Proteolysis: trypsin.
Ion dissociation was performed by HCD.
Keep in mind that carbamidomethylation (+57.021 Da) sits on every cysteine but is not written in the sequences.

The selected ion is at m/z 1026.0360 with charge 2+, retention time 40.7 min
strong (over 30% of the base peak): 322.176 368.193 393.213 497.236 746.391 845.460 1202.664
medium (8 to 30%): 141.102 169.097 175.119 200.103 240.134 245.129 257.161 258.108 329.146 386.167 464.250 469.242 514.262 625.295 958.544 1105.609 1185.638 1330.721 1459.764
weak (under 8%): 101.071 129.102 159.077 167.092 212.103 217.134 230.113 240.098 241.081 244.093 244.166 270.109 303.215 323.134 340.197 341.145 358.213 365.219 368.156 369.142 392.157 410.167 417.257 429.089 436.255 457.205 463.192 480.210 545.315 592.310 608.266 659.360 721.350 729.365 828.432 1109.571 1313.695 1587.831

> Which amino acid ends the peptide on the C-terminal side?
Arginine, written R.

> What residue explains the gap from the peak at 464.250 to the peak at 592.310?
It works out to 128.060, which fits glutamine (Q) (residue mass 128.059).

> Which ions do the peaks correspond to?
175.12: y1 | 303.22: y2 | 417.26: y3 | 545.32: y4 | 659.36: y5 | 746.39: y6 | 845.46: y7 | 958.54: y8 | 1105.61: y9 | 1202.66: y10 | 1330.72: y11 | 1459.76: y12 | 1587.83: y13 | 322.18: b3 | 393.21: b4 | 464.25: b5 | 592.31: b6 | 721.35: b7 | 729.37: y6-NH3 | 828.43: y7-NH3 | 1185.64: y10-NH3 | 1313.70: y11-NH3 | 365.22: a4 | 436.26: a5 | 141.10: int PA-CO | 169.10: int PA | 200.10: int AQ | 217.13: int PF-CO | 230.11: int QE-CO | 240.10: int QE-H2O | 240.13: int PAA | 245.13: int PF | 258.11: int QE | 329.15: int AQE | 358.21: int PFI | 368.16: int QEQ-H2O | 368.19: int PAAQ | 386.17: int QEQ | 457.21: int AQEQ | 497.24: int PAAQE | 625.30: int PAAQEQ | 101.07: Q immonium

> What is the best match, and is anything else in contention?
* [Gln->pyro-Glu]-QIPAAQEQPFIVSNQNKR: 0.99